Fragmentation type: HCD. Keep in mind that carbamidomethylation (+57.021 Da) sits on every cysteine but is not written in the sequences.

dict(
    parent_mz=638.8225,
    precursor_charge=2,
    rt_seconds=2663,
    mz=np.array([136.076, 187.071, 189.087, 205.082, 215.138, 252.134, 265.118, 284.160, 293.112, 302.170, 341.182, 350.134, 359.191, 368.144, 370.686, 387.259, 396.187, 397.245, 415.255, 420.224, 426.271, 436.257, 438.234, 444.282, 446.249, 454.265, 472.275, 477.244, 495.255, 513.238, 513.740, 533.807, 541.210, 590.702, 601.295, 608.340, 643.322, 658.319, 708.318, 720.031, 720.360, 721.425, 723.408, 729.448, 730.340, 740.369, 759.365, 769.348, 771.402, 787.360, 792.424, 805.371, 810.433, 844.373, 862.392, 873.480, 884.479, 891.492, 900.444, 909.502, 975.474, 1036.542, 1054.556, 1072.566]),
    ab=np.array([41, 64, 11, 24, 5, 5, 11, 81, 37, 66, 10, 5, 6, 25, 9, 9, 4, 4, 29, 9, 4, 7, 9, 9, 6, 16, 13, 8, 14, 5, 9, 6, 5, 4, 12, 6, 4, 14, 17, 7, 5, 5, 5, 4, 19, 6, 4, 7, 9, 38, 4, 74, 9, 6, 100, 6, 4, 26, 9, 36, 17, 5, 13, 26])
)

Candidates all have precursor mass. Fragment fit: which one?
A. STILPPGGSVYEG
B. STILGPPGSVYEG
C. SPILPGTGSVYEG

The peptide is STILGPPGSVYEG (B).

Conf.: firm
Fragment assignments: 205.082 y(2); 368.144 y(3); 708.318 y(7); 805.371 y(8); 862.392 y(9); 975.474 y(10); 189.087 b(2); 302.170 b(3); 415.255 b(4); 472.275 b(5); 723.408 b(8); 810.433 b(9); 909.502 b(10); 1072.566 b(11); 187.071 y(2)-H2O; 350.134 y(3)-H2O; 787.360 y(8)-H2O; 284.160 b(3)-H2O; 397.245 b(4)-H2O; 454.265 b(5)-H2O; 792.424 b(9)-H2O; 891.492 b(10)-H2O; 1054.556 b(11)-H2O; 387.259 a(4); 444.282 a(5); 215.138 internal TI; 252.134 internal GPP; 265.118 internal YE-CO; 293.112 internal YE; 341.182 internal PGSV; 438.234 internal PPGSV; 601.295 internal PPGSVY; 136.076 Y immonium